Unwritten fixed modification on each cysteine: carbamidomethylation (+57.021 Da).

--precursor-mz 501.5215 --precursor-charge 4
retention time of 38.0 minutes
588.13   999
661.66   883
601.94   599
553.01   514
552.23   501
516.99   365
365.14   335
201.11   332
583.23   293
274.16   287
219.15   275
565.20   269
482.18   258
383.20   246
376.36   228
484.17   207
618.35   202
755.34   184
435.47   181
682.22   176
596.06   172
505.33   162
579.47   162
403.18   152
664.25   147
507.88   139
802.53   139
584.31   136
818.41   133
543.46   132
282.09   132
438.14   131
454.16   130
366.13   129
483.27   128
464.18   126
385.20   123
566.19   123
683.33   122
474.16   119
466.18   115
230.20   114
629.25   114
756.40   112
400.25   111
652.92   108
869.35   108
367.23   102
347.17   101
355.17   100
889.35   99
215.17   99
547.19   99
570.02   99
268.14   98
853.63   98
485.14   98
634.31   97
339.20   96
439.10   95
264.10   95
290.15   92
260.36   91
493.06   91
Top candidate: VTPPSTVFAAYNHLETKK - secure, 99%
Monoisotopic mass: 2002.0524 Da | Error: +2.3 ppm | Explained intensity: 45% | Organism: Bacillus subtilis | Precursor neutral mass: 2002.057 Da | Order taken from the database: V1-T2, P4-S5, T16-K18
Labelled peaks: 376.36: y3; 505.33: y4; 618.35: y5; 755.34: y6; 869.35: y7; 516.99: y8^2+; 552.23: y9^2+; 588.13: y10^2+; 661.66: y11^2+; 853.63: y15^2+; 601.94: y16^3+; 201.11: b2; 482.18: b5; 583.23: b6; 464.18: b5-H2O; 584.31: b6 isotope; 756.40: y6 isotope

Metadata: Sample source (organism): Bacillus subtilis subsp. subtilis NCIB 3610 = ATCC 6051 = DSM 10. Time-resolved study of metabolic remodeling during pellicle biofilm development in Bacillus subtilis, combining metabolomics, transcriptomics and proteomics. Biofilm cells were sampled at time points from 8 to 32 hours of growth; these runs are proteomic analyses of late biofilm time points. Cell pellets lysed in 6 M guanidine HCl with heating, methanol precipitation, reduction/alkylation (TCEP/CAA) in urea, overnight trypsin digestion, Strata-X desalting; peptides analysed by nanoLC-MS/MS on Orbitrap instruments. Sample details: strain: NCIB 3610; material: pellicle biofilm cells; time: 32 h. Proteins were subjected to digestion with trypsin. The peptide ions were fragmented by HCD. Low-resolution MS/MS; allow 0.5 m/z on fragment masses.